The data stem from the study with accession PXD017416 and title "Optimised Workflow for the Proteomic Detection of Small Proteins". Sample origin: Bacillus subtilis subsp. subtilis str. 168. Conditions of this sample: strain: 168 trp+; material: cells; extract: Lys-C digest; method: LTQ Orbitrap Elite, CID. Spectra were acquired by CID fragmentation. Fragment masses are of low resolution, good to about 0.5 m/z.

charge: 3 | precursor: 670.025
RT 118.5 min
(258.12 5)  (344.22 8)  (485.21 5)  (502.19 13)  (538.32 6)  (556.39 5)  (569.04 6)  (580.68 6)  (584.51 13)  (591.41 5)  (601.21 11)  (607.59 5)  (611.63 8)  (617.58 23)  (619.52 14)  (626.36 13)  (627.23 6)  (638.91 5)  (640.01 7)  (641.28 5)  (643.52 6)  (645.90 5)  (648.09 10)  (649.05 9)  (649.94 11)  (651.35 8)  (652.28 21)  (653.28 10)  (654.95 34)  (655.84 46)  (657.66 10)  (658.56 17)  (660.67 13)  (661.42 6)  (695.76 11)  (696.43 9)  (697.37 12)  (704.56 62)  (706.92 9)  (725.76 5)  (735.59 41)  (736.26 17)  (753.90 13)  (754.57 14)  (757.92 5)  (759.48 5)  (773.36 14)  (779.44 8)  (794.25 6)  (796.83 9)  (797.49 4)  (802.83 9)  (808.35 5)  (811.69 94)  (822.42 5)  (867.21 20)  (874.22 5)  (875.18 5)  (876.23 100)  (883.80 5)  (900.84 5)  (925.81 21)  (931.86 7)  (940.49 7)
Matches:
  [Carbamyl]-DVEDVVATILNRERHAK (0.70)
  anything else (0.30)
What each peak is:
569.04	y9^2
619.52	y10^2
654.95	y11^2
704.56	y12^2
753.90	y13^2
811.69	y14^2
876.23	y15^2
584.51	y15^3
925.81	y16^2
617.58	y16^3
258.12	b2
502.19	b4
601.21	b5
779.44	y6-17
867.21	y15-18^2